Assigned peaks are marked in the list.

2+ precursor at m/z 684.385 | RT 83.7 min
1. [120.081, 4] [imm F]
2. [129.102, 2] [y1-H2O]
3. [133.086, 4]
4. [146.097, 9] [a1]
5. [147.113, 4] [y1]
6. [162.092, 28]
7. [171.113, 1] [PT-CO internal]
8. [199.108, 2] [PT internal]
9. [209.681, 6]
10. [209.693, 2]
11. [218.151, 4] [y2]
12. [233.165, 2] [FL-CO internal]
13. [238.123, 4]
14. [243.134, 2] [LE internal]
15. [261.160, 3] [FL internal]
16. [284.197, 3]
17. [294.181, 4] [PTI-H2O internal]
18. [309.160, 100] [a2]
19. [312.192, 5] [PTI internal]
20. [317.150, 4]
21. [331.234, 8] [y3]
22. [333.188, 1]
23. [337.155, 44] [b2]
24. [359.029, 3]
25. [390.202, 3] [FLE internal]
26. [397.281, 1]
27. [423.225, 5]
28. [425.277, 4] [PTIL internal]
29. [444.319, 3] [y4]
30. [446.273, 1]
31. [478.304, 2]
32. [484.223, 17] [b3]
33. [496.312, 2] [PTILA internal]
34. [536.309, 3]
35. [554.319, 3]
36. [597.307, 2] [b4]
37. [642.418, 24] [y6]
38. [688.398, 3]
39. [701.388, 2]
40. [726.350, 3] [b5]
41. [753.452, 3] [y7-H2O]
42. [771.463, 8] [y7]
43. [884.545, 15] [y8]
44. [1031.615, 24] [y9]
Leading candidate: [+26.0157]-FYFLEPTILAK
Confidence in the match: very likely, 85%
Mods: an acetaldehyde adduct on the N-terminus
Calculated monoisotopic mass: 1366.7537 Da
Taxon: Synechocystis sp.
Order not shown by the fragments: F1-Y2, P6-T7

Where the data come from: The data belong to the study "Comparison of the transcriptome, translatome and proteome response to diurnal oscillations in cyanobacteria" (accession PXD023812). Sample origin: Synechocystis sp. PCC 6803 substr. GT-I. Sample details: strain: PCC 6803 substrain GT-I; material: cells; medium: BG-11; setting: turbidostat photobioreactor, artificial day-night light regime, 7% CO2. The digestion used trypsin. Note that the data were acquired on Q Exactive HF with HCD fragmentation.